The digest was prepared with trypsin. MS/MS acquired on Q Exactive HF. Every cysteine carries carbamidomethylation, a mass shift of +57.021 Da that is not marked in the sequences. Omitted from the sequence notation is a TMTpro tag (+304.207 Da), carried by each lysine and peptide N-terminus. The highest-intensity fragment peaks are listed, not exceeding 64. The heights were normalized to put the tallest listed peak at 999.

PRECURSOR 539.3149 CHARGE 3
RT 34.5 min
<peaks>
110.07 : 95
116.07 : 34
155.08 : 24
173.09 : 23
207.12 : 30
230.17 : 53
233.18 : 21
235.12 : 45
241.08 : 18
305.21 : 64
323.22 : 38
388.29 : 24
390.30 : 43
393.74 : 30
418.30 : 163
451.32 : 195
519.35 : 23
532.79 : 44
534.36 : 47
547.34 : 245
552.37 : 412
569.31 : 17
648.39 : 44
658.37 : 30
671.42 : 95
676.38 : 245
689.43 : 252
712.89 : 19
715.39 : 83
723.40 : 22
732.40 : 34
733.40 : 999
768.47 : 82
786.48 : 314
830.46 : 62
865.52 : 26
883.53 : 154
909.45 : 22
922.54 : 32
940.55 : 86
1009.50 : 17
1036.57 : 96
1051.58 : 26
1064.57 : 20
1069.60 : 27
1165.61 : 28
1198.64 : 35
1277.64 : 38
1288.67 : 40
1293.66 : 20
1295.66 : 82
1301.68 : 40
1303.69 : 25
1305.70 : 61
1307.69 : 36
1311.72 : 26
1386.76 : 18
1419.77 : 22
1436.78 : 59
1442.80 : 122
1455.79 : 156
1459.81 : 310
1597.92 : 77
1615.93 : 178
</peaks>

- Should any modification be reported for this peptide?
  No, nothing to report.

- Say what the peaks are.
  451.32  y1+
552.37  y2+
689.43  y3+
786.48  y4+
393.74  y4++
883.53  y5+
940.55  y6+
1069.60  y7+
1198.64  y8+
418.30  b1+
547.34  b2+
676.38  b3+
733.40  b4+
830.46  b5+
1064.57  b7+
532.79  b7++
1165.61  b8+
534.36  y2-H2O+
671.42  y3-H2O+
768.47  y4-H2O+
865.52  y5-H2O+
922.54  y6-H2O+
1051.58  y7-H2O+
658.37  b3-H2O+
715.39  b4-H2O+
390.30  a1+
519.35  a2+
648.39  a3+
1036.57  a7+
1615.93  precursor+
155.08  int. GP
207.12  int. PH-CO
235.12  int. PH
110.07  Imm-H
305.21  intact tag

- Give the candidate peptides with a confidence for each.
  #1 LEEGPPHTK [confident]

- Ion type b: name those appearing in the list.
  b1, b2, b3, b4, b5, b7 and b8.